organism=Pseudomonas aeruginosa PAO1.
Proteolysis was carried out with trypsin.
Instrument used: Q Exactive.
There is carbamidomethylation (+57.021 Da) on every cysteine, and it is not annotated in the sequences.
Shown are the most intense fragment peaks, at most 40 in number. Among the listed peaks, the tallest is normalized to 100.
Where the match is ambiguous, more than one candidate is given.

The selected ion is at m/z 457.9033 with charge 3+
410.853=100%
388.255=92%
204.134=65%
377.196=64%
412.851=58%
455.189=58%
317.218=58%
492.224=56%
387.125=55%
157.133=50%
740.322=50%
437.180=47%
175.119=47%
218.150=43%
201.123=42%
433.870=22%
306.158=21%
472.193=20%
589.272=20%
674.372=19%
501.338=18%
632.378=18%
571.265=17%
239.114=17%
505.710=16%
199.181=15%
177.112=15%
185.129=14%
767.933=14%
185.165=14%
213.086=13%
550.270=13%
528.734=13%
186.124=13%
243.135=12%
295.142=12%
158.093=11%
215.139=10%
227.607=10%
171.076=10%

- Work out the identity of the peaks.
  204.134	y2
317.218	y3
388.255	y4
501.338	y5
632.378	y6
239.114	b2
455.189	b4
740.322	b7
186.124	y2-H2O
437.180	b4-H2O

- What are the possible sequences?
  1. HTDTLGDMLALGK - 0.99

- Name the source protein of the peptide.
  Phosphate transporter (PA4292, Q9HWA8), residues 273 to 285.

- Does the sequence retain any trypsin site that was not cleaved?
  No.